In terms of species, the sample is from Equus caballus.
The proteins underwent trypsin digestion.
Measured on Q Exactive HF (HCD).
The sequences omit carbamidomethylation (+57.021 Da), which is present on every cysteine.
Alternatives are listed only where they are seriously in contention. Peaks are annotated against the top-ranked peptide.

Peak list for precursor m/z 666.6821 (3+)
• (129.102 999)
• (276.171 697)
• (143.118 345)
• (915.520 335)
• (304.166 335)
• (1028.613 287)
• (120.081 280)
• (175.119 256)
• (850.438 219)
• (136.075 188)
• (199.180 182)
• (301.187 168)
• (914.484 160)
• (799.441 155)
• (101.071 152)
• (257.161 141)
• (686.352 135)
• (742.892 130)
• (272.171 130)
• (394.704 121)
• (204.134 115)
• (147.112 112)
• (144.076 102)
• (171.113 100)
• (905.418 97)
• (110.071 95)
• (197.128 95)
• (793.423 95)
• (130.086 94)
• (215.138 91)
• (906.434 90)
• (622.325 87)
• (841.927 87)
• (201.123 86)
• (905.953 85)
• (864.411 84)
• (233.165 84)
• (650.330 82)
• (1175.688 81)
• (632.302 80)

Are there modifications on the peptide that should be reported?
The answer is no.

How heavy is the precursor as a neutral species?
The neutral mass is 1997.024 Da, from (m/z − 1.00728) × 3.

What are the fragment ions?
y1+ +R (175.119), y6++ (394.704), y10++ (622.325), y11++ +Q (686.352), y12++ +L (742.892), y13++ +T (793.423), y14++ +N (850.438), b2+ +GL (171.113), y14-NH3++ (841.927), y15-NH3++ (905.953), a2+ (143.118), immonium Q (101.071)

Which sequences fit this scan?
GLQNTLQQVLDQREEAR, 99%

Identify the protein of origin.
DNA fragmentation factor subunit alpha (DFFA, F6QF18), residues 215 to 231.

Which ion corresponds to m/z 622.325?
The peak at m/z 622.325 is y10++: the last 10 residues (QVLDQREEAR), charge 2+.

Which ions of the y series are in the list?
y1, y6, y10, y11, y12, y13 and y14.